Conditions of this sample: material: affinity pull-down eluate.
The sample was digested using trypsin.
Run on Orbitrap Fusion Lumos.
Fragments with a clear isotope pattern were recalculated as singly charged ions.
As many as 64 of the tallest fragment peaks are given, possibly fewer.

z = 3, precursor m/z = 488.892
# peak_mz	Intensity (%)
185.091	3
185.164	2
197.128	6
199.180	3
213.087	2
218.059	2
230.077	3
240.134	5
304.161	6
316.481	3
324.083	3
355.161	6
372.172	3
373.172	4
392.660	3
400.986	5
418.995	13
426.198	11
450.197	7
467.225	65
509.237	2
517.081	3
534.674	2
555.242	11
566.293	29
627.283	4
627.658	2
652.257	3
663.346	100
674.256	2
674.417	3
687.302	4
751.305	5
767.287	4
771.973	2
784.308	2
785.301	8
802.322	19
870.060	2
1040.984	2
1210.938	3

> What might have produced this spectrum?
* EKDAENDPVYER - 0.99

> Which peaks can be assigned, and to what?
304.161 = y2, 467.225 = y3, 566.293 = y4, 663.346 = y5, 373.172 = b3, 687.302 = b6, 802.322 = b7, 240.134 = b2-H2O, 355.161 = b3-H2O, 426.198 = b4-H2O, 555.242 = b5-H2O, 784.308 = b7-H2O, 785.301 = b7-NH3, 392.660 = b7-H2O++, 185.091 = internal-DP-CO, 197.128 = internal-PV, 213.087 = internal-DP, 230.077 = internal-ND